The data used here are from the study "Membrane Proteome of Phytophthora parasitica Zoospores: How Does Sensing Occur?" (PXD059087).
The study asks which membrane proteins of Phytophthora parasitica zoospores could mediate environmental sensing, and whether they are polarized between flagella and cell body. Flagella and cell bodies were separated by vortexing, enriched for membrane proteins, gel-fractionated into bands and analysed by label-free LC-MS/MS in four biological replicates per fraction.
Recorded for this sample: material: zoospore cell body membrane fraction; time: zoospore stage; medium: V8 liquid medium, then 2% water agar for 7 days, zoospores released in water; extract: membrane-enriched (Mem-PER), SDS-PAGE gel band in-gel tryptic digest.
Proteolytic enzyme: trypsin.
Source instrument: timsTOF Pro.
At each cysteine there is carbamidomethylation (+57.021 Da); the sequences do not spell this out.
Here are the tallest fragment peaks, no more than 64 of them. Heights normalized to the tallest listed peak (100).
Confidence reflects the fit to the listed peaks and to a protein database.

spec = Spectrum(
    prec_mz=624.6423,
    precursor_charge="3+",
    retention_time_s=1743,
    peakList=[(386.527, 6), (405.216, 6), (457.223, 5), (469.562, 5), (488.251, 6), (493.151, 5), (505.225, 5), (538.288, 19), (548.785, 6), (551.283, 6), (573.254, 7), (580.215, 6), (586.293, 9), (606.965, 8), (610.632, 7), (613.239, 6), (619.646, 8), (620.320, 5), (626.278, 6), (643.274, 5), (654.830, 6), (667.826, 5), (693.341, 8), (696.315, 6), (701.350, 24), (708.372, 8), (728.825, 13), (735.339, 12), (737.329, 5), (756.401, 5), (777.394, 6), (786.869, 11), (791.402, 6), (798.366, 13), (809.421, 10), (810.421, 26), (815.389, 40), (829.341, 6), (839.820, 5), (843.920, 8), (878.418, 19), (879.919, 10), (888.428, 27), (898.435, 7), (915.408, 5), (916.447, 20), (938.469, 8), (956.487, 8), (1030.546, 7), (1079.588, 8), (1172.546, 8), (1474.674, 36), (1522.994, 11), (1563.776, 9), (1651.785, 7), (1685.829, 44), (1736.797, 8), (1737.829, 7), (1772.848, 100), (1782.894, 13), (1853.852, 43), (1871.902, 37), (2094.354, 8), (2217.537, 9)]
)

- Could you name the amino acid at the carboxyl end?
  That is lysine (K).

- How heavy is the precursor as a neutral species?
  A neutral mass of 1870.905 Da follows from (m/z − 1.00728) × 3.

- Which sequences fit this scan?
  1. VSLVHN[+0.9840]GTFTNYYEVK	probable

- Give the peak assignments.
  y15 at 1772.848, y14 at 1685.829, y6 at 815.389, y5 at 701.350, y7 at 916.447, y4 at 538.288, y15-NH3++ at 878.418, y6-NH3 at 798.366, y12-NH3++ at 728.825, y13++ at 786.869, b8 at 809.421, b11++ at 586.293, b9-H2O at 938.469, b7 at 708.372, b9 at 956.487, y7-H2O at 898.435, b8-H2O at 791.402, b8++ at 405.216, b12++ at 667.826, y12++ at 737.329

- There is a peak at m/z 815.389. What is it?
  The annotation at m/z 815.389 is y6, which stands for the last 6 residues (NYYEVK), charge 1+.

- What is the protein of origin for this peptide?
  Glutamine--fructose-6-phosphate aminotransferase [isomerizing] (L917_13593, W2KPJ5), residues 170 to 185 (not unique: other genes encoding it, 2).

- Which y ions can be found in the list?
  y4, y5, y6, y7, y12, y13, y14 and y15.